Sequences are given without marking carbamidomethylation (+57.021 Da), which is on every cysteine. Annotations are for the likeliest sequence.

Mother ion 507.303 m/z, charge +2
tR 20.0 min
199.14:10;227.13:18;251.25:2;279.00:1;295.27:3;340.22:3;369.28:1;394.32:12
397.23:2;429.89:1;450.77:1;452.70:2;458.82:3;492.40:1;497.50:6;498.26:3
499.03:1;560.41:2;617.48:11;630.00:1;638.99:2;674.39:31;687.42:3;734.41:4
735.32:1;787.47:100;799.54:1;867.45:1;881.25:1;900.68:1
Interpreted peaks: y6 (560.41); y7 +G (617.48); y8 +G (674.39); y9 +I (787.47); y9^2+ (394.32); b2 +II (227.13); b3 +I (340.22); b10 (867.45); a2 (199.14)
Assignment: IIIGGGPTSAK (very high, 99%)
Formula: C45H80N12O14; Bond coverage: 5 of 10; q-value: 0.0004; Residues whose order the peaks leave open: G6-A10

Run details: Species in the dataset: Acetobacterium wieringae and Anaerotignum neopropionicum DSM 3847. Enzyme: trypsin. Fragmentation: CID; instrument: LTQ Orbitrap. Fragment masses are of low resolution, good to about 0.5 m/z.